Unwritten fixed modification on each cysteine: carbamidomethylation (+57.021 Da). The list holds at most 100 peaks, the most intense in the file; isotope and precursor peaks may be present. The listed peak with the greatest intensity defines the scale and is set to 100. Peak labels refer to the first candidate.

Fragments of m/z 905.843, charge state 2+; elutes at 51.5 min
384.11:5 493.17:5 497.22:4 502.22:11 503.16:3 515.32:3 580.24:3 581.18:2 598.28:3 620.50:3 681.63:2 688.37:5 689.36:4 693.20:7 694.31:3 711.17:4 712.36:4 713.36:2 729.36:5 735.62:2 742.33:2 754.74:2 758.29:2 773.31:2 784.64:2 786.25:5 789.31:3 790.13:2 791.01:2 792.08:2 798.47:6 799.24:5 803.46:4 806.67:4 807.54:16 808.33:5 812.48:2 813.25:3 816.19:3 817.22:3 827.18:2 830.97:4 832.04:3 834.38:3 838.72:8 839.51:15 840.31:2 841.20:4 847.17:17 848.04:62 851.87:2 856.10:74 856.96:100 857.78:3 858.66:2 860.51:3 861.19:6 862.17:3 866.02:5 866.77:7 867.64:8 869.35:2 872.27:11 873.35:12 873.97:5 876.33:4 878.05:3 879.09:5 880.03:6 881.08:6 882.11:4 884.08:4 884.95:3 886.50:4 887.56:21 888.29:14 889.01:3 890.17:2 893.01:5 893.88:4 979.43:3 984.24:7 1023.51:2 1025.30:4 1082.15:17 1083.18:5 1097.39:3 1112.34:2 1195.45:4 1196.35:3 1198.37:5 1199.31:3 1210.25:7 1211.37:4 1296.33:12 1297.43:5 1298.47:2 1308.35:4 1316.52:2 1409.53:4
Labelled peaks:
* 786.25 = y6
* 1082.15 = y8 +T(ph)D
* 1195.45 = y9 +L
* 1296.33 = y10 +T
* 1409.53 = y11 +L
* 515.32 = b5
* 729.36 = b7 +TL
* 1025.30 = b9 +T(ph)D
* 688.37 = y6-H3PO4
* 803.46 = y7-H3PO4
* 984.24 = y8-H3PO4
* 1097.39 = y9-H3PO4
* 1198.37 = y10-H3PO4
* 384.11 = b4-H2O
* 497.22 = b5-H2O
* 812.48 = b8-H3PO4
* 856.96 = prec-H3PO4++
* 1083.18 = y8 M+1
* 1196.35 = y9 M+1
* 1199.31 = y10-H3PO4 M+1
* 1297.43 = y10 M+1
Top hit: ENSALTLT(ph)DS(ph)DNENK
Match confidence: 99%
Elemental formula: C65H109N19O37P2
Calculated mass: 1809.6707 Da
Share of listed intensity explained: 29%
Backbone bonds with an ion: 5 of 14
Protein match: Teneurin-2 (Tenm2, Q9WTS5)
Taxon: Mus musculus
Precursor neutral mass: 1809.671 Da

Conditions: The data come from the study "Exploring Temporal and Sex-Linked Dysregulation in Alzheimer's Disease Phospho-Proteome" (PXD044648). The origin of the sample is Mus musculus. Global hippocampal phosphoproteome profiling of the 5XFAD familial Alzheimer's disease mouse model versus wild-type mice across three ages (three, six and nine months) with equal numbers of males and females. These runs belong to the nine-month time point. Recorded for this sample: material: hippocampus; time: 9 months of age; extract: TiO2-enriched phosphopeptides. The proteins underwent trypsin digestion. Note that the data were acquired on LTQ Orbitrap Elite with CID fragmentation. Fragments were measured at unit resolution, so match them within 0.5 m/z.